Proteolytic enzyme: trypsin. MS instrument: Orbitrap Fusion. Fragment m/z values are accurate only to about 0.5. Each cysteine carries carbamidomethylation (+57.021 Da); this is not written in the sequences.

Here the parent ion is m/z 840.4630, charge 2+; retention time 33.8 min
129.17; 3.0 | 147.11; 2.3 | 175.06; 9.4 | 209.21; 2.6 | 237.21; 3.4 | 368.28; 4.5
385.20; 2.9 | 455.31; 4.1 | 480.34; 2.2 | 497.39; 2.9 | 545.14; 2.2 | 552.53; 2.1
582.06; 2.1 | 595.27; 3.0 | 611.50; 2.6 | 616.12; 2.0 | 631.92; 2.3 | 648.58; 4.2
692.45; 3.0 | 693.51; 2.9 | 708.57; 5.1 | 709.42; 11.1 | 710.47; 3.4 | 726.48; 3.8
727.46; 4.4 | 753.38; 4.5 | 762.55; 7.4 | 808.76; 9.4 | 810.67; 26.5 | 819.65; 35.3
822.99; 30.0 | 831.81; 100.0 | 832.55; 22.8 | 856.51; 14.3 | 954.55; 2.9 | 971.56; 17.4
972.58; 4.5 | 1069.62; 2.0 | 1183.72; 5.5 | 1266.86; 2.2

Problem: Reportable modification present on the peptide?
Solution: None to report.

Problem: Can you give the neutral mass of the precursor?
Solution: It comes to 1678.911 Da, via (m/z − 1.00728) × 2.

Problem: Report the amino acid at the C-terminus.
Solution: Arginine, R.

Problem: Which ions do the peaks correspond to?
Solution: 175.06 y(1) +R, 385.20 y(3) +PL, 727.46 y(7), 856.51 y(8) +E, 971.56 y(9) +D, 1183.72 y(11) +PD, 762.55 y(14)^2+ +LAR, 497.39 b(4), 709.42 b(6) +PD, 368.28 y(3)-NH3, 954.55 y(9)-NH3, 1069.62 y(10)-NH3, 480.34 b(4)-NH3, 692.45 b(6)-NH3, 129.17 a(1), 831.81 precursor-H2O^2+, 972.58 y(9) isotope

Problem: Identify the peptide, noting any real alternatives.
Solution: RLARPDDETLGAPLR
Confidence: 99%
Other possibilities: none